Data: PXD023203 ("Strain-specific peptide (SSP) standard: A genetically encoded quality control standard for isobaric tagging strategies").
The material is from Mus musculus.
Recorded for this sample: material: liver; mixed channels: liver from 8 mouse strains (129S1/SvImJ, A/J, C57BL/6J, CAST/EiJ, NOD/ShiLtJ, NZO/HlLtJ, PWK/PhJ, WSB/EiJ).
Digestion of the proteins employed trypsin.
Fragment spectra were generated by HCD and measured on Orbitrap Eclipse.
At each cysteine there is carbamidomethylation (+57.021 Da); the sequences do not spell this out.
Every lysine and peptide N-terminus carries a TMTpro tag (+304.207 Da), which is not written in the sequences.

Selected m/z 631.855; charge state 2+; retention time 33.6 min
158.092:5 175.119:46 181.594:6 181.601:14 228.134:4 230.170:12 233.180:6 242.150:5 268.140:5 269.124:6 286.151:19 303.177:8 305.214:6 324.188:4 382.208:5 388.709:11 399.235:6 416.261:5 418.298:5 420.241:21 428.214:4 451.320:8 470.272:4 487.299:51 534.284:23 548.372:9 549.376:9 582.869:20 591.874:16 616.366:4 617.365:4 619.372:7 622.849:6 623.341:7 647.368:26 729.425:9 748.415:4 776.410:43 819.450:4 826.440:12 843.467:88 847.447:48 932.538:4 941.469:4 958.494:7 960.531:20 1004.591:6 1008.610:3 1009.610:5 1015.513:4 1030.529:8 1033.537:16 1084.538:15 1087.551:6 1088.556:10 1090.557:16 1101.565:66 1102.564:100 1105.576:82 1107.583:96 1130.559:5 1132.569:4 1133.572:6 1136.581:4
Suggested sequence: DNLEALQR
Probability: 0.99
Modifications: only the fixed ones; Molecular formula: C47[13C]7H92N14[15N]2O18; Calculated mass: 1261.6951 Da; Explained intensity: 44%; Neutral mass: 1261.695 Da
Fragment assignments: 175.119: y1 +R | 303.177: y2 +Q | 416.261: y3 +L | 487.299: y4 +A | 729.425: y6 +LE | 843.467: y7 +N | 420.241: b1 +D | 534.284: b2 +N | 647.368: b3 +L | 776.410: b4 +E | 847.447: b5 +A | 960.531: b6 +L | 158.092: y1-NH3 | 286.151: y2-NH3 | 399.235: y3-NH3 | 470.272: y4-NH3 | 826.440: y7-NH3 | 619.372: a3 | 748.415: a4 | 819.450: a5 | 932.538: a6 | 622.849: parent-H2O(2+) | 623.341: parent-NH3(2+) | 228.134: int. NL | 242.150: int. LQ | 428.214: int. NLEA | 305.214: tag ion